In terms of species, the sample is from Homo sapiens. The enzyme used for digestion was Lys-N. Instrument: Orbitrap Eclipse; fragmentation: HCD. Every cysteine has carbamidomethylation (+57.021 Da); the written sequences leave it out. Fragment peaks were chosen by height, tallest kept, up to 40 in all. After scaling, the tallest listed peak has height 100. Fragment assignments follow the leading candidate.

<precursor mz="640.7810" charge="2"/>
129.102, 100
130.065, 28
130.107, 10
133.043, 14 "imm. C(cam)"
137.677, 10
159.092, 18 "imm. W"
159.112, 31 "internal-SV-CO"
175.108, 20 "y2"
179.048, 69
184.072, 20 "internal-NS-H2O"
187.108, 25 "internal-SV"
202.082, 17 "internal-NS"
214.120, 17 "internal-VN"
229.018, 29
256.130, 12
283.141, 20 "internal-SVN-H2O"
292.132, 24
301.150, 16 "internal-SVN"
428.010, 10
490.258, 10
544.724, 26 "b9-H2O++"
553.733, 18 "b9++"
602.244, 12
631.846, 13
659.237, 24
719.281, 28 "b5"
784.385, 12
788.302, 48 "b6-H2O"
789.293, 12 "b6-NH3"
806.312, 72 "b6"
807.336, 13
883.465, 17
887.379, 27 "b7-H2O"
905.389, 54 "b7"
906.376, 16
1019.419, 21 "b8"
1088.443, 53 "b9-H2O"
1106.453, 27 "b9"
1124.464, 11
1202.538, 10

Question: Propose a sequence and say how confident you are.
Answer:
1. KCDEWSVNSVG 0.99

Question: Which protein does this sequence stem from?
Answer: Serotransferrin (TF, P02787), residues 373 to 383.

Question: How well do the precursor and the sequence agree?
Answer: Calculated m/z 640.7824 implies an error of -2.2 ppm.

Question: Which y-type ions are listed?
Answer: y2.